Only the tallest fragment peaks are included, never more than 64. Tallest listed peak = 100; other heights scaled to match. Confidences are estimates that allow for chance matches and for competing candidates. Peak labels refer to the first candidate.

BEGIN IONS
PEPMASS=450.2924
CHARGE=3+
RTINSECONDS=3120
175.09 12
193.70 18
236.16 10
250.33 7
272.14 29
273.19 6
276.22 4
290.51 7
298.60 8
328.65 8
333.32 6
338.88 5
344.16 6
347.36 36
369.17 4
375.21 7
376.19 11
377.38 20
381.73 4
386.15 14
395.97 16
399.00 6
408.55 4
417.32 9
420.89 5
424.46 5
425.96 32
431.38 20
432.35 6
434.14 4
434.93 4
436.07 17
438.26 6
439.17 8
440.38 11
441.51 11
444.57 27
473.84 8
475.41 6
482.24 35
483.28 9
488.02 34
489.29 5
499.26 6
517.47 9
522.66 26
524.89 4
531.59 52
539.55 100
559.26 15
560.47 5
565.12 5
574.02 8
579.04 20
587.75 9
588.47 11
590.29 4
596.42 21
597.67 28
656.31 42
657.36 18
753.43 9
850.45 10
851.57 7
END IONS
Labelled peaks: [(175.09, "y1"), (193.70, "b1²⁺"), (298.60, "b3²⁺"), (328.65, "y6²⁺"), (347.36, "b4²⁺"), (375.21, "y3"), (377.38, "y7²⁺"), (386.15, "b1"), (395.97, "b5²⁺"), (425.96, "y8²⁺"), (431.38, "b6²⁺"), (482.24, "y9²⁺"), (488.02, "b7²⁺"), (499.26, "b2"), (531.59, "b8²⁺"), (559.26, "y5"), (587.75, "b9²⁺"), (596.42, "b3"), (656.31, "y6"), (657.36, "y6 isotope"), (753.43, "y7"), (850.45, "y8")]
Peptide call: [+229.1629]-RLPPPAISLR, firm, 99%
Formula: C59[13C]4H110N17[15N]O14; Calculated monoisotopic mass: 1347.8553 Da; Error: +0.0 ppm; Protein match: SH3 and multiple ankyrin repeat domains protein 1 (Shank1, D3YZU1); Protein positions: 776-785; Observed mass: 1347.855 Da

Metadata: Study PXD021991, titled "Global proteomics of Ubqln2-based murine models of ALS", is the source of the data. Species in the dataset: Homo sapiens and Mus musculus. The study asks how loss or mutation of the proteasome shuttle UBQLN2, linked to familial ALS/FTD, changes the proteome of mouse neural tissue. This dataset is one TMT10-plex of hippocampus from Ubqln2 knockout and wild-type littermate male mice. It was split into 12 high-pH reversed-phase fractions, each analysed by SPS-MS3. Experimental condition: material: hippocampus; tmt channels: Ubqln2 knockout and wild type littermates mixed; method: TMT10-plex SPS-MS3, Orbitrap Fusion; fraction: 1. Digestion was done with trypsin. Fragmentation used: CID. Low-resolution MS/MS; allow 0.5 m/z on fragment masses.